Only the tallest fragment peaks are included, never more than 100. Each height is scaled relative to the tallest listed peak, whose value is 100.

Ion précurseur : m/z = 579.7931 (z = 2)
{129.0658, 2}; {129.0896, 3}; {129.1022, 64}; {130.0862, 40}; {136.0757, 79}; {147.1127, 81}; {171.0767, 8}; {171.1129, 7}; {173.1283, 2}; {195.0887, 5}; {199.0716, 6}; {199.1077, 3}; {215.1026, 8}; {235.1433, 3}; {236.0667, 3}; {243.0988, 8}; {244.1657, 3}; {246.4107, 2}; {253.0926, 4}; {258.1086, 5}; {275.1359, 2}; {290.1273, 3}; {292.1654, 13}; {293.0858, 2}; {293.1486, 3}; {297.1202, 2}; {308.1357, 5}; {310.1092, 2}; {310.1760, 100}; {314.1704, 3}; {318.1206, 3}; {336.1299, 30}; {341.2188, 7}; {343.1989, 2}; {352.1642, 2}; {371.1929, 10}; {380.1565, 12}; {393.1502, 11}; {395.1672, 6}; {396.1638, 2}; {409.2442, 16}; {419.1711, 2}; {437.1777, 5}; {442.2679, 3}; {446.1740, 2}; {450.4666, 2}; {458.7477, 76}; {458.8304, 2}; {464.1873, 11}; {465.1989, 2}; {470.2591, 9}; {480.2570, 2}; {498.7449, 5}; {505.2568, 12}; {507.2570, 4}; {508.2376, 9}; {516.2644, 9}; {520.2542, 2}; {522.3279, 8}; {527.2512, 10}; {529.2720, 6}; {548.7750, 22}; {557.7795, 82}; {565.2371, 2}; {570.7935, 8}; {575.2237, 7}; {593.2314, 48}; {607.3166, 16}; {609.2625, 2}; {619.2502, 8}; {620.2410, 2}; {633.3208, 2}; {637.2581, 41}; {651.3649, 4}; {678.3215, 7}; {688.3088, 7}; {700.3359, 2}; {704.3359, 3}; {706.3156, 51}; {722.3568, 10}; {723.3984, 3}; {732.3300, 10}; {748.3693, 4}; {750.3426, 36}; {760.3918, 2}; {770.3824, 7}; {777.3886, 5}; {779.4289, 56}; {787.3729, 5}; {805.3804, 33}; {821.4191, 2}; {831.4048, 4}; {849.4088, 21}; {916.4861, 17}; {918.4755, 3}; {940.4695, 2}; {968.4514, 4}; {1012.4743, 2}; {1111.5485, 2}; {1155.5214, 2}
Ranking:
1. [+26.0157]-TDHGAEIVYK - high
Modifications: an acetaldehyde adduct on the N-terminus | Precursor mass error: -0.0 ppm | Matched intensity: 60%
Peak labels:
147.1127  y1 +K
310.1760  y2 +Y
409.2442  y3 +V
522.3279  y4 +I
651.3649  y5 +E
779.4289  y7 +GA
916.4861  y8 +H
458.7477  y8++
516.2644  y9++ +D
243.0988  b2 +[+26.0157]-TD
380.1565  b3 +H
437.1777  b4 +G
637.2581  b6 +AE
750.3426  b7 +I
849.4088  b8 +V
1012.4743  b9 +Y
129.1022  y1-H2O
130.0862  y1-NH3
292.1654  y2-H2O
293.1486  y2-NH3
507.2570  y9-H2O++
419.1711  b4-H2O
619.2502  b6-H2O
732.3300  b7-H2O
831.4048  b8-H2O
215.1026  a2
352.1642  a3
609.2625  a6
821.4191  a8
570.7935  prec-H2O++
129.0658  int. GA
195.0887  int. HG
253.0926  int. DH
258.1086  int. GAE
314.1704  int. AEI
371.1929  int. GAEI
395.1672  int. HGAE
136.0757  imm(Y)

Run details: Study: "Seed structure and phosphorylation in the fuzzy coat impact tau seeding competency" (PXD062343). The sample material stems from Homo sapiens. The sample: treatment: GSK3 beta + SAPK4 (MAPK13) + CK1 delta kinases. Digestion protease: trypsin. Spectra from Orbitrap Exploris 480, fragmentation method HCD.